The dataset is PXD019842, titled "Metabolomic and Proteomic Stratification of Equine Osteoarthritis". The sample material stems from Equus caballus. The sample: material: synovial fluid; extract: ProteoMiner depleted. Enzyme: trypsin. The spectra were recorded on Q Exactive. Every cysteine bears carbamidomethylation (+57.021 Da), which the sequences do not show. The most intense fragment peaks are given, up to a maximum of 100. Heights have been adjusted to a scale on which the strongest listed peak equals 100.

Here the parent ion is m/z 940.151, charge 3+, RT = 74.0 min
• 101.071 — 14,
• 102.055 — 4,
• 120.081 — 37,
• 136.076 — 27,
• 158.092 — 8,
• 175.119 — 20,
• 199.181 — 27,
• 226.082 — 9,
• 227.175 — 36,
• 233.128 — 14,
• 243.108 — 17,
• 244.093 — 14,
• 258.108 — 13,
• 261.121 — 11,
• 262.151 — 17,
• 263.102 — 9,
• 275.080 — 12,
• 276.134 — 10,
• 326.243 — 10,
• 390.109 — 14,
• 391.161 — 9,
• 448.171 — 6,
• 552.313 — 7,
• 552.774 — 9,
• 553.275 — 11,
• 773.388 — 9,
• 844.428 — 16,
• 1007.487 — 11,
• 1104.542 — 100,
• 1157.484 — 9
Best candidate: LIVATNTWLQEASSSLPYAQNLQDR
Estimated confidence: 90%
PTMs: none; Calculated monoisotopic mass: 2817.4297 Da; Backbone bonds with an ion: 7 of 24; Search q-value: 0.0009; Source protein: Apolipoprotein B (APOB, A0A3Q2HRX3); Observed mass: 2817.431 Da; Residues the ladder does not order: A4-L16, Q20-D24
Peak identities:
ion	m/z
immonium Q	101.07
immonium E	102.06
immonium Y	136.08
y1-NH3	158.09
y1	175.12
a2	199.18
b2	227.18
QN internal	243.11
QD internal	244.09
QE internal	258.11
b3	326.24
y9++	552.77
y9++ M+1	553.28
y6	773.39
y7	844.43
y8	1007.49
y9	1104.54